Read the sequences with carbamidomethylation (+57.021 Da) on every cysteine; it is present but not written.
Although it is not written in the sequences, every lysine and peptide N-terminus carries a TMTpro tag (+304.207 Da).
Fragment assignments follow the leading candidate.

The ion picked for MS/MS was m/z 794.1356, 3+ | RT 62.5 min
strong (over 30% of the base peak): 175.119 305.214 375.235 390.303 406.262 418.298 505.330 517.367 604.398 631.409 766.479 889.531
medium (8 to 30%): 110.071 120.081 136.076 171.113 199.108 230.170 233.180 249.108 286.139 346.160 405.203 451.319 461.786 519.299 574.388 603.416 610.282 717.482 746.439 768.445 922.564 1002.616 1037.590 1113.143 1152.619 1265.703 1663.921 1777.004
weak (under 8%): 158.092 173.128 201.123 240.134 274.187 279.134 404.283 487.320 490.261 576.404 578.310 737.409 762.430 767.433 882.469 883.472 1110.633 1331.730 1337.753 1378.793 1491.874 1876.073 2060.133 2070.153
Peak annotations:
- y1 +R, 175.119
- y2 +V, 274.187
- y3 +T, 375.235
- y4 +D, 490.261
- y5 +K, 922.564
- y5^2+, 461.786
- y6 +D, 1037.590
- y6^2+, 519.299
- y7 +D, 1152.619
- y8 +I, 1265.703
- y9 +L, 1378.793
- y10 +L, 1491.874
- y10^2+, 746.439
- y12 +GD, 1663.921
- y13 +L, 1777.004
- y14 +V, 1876.073
- b1 +T, 406.262
- b2 +V, 505.330
- b3 +V, 604.398
- b4 +L, 717.482
- b6 +GD, 889.531
- b7 +L, 1002.616
- y1-NH3, 158.092
- b2-H2O, 487.320
- a3, 576.404
- internal-LGD, 286.139
- tag ion, 305.214
Interpretation: TVVLGDLLIDDKDTVR
Reliability: confident, 99%
Molecular formula: C93[13C]14H184N22[15N]4O33
Mass error: -0.9 ppm
Explained intensity: 40%
Bond coverage: 14 of 15
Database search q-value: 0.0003
Taxon: Homo sapiens
Order not fixed by the main ion series: G5-D6

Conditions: Material from Homo sapiens was analysed. Recorded for this sample: strain: PC3; fraction: 12. Protease: trypsin. Recorded with HCD fragmentation (instrument: Q Exactive).